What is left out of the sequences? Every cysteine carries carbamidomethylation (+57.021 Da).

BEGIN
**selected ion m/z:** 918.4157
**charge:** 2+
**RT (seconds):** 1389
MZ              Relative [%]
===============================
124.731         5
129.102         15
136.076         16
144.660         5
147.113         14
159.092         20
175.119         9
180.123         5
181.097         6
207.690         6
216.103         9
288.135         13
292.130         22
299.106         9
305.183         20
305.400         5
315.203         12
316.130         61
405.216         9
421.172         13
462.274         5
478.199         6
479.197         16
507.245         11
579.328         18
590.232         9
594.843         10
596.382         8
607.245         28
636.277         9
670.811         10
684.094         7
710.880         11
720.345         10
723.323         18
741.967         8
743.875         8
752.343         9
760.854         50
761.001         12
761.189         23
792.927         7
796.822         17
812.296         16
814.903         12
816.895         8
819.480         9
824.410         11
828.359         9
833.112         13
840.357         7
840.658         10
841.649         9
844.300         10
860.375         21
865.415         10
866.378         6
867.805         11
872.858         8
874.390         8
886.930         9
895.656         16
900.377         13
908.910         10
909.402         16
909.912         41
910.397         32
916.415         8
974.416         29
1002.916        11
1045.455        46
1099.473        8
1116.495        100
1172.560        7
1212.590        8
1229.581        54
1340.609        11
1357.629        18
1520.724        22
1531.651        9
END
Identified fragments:
129.102,y(1)-H2O
136.076,imm Y
147.113,y(1)
159.092,imm W
288.135,a(2)
292.130,internal YQ
305.183,y(3)
316.130,b(2)
405.216,internal YQI
421.172,internal EYQ
479.197,b(3)
507.245,y(5)
590.232,b(4)-NH3
607.245,b(4)
636.277,y(6)
670.811,y(13)-NH3++
720.345,b(5)
723.323,y(7)
752.343,y(14)-NH3++
760.854,y(14)++
860.375,y(8)
909.402,prec-H2O++
909.912,prec-NH3++
974.416,y(9)
1045.455,y(10)
1099.473,y(11)-NH3
1116.495,y(11)
1229.581,y(12)
1340.609,y(13)-NH3
1357.629,y(13)
1520.724,y(14)
1531.651,b(13)
Assignment: WEYQIAANHSESDGTK
Match confidence: very high, 99%
Modifications: none
Calculated monoisotopic mass: 1834.8122 Da
Error: +2.5 ppm
Share of listed intensity explained: 61%
Cleavages seen: 12 of 15
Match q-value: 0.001
Precursor neutral mass: 1834.817 Da
Cleavage: one end was not made by the enzyme
Order not fixed by the main ion series: W1-E2, S12-D13, G14-T15

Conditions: The protein sample was treated with trypsin for digestion. MS/MS on LTQ Orbitrap Elite, fragmentation by HCD.